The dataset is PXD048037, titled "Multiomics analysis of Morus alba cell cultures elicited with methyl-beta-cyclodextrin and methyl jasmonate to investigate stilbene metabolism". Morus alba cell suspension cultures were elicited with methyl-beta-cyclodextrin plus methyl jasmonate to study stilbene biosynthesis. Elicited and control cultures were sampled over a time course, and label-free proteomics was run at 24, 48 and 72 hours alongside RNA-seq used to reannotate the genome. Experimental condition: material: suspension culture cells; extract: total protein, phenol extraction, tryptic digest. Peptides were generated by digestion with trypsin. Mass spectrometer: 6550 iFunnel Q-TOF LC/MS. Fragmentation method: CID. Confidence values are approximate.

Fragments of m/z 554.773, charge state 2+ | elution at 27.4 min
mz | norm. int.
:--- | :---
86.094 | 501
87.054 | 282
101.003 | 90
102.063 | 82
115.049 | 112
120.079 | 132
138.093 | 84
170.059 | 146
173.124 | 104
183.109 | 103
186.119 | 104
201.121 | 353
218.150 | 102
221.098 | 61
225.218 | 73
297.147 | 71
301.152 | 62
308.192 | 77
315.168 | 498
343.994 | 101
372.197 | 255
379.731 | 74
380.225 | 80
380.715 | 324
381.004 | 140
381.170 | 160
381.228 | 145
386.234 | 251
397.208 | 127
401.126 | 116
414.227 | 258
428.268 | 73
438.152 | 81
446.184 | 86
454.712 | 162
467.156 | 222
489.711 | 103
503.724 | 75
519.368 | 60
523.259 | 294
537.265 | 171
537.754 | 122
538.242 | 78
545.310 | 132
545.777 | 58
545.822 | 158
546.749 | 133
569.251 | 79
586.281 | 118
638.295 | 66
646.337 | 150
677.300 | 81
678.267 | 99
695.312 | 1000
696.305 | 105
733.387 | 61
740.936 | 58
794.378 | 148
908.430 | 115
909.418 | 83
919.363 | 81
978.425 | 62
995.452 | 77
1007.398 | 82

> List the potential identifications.
LSNVGDSFNR
Assignment confidence: 99%
Other contenders: -

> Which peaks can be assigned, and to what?
y4: 523.259
y5: 638.295
y6: 695.312
y7: 794.378
y8: 908.430
y8²⁺: 454.712
y9: 995.452
b2: 201.121
b3: 315.168
b4: 414.227
b6: 586.281
y6-H2O: 677.300
y9-NH3: 978.425
y9-NH3²⁺: 489.711
b2-H2O: 183.109
b4-NH3: 397.208
b6-NH3: 569.251
parent-H2O²⁺: 545.777
int SNV: 301.152
L/I immonium: 86.094
F immonium: 120.079